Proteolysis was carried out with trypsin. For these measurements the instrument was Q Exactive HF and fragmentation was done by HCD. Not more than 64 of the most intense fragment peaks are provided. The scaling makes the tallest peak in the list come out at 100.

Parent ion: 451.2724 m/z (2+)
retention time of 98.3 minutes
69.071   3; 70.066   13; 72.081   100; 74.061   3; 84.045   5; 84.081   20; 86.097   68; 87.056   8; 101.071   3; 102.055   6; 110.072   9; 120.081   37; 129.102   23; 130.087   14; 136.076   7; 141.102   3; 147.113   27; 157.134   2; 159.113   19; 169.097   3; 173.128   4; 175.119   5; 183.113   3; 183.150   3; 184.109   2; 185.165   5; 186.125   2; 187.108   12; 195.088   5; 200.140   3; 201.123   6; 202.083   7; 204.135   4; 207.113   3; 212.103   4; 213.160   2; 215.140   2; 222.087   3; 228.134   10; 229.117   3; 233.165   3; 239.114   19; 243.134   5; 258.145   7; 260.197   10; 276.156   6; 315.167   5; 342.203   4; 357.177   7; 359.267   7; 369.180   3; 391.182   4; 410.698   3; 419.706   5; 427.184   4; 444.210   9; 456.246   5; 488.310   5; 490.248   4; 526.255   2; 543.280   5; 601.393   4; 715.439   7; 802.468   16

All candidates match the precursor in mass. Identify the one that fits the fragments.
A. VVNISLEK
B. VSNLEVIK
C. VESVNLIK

B: VSNLEVIK. Looking at matched b and y ions, we get 3 for A, 9 for B and 4 for C.

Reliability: 99%
What each peak is: 72.081 = immonium V | 86.097 = immonium L/I | 147.113 = y1 | 129.102 = y1-H2O | 84.081 = immonium K-NH3 | 159.113 = a2 | 802.468 = y7 | 130.087 = y1-NH3 | 187.108 = b2 | 260.197 = y2 | 228.134 = internal-NL | 444.210 = internal-SNLE | 87.056 = immonium N | 357.177 = internal-NLE | 359.267 = y3 | 715.439 = y6 | 202.083 = internal-SN | 201.123 = internal-EV-CO | 102.055 = immonium E | 84.045 = immonium E-H2O | 456.246 = internal-NLEV | 243.134 = internal-LE | 315.167 = internal-SNL | 488.310 = y4 | 543.280 = b5 | 185.165 = internal-VI-CO | 601.393 = y5 | 342.203 = internal-LEV | 200.140 = internal-NL-CO | 229.117 = internal-EV | 169.097 = b2-H2O | 213.160 = internal-VI | 526.255 = b5-NH3 | 215.140 = internal-LE-CO